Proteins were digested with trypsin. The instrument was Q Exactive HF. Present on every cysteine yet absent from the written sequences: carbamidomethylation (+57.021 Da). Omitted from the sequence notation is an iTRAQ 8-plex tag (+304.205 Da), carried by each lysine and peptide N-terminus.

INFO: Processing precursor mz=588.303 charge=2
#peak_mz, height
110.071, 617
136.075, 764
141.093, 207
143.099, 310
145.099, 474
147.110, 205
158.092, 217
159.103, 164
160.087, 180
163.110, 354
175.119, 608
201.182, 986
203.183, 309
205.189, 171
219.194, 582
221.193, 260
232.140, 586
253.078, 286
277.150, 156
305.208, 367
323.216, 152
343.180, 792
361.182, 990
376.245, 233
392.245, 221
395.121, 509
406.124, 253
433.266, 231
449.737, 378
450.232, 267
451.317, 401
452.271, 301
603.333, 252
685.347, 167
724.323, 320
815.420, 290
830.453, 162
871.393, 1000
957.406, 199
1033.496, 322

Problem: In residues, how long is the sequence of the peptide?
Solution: Its length is 7 residues.

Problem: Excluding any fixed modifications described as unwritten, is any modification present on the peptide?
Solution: No, none.

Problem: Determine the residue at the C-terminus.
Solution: Arginine (R).

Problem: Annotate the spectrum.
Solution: 175.119 [y1+]; 232.140 [y2+]; 361.182 [y3+]; 724.323 [y6+]; 815.420 [b4+]; 158.092 [y1-NH3+]

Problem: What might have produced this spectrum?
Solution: FTFDEGR
Certainty: 0.95

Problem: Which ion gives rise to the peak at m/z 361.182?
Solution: Identity of m/z 361.182: y3+ - the last 3 residues (EGR), charge 1+.

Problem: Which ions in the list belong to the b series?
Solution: b4.

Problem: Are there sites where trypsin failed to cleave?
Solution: Count: 0.

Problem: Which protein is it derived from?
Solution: Hemocyanin subunit L1 (A0A059TGC6), residues 516 to 522; it is shared, with other genes numbering 8.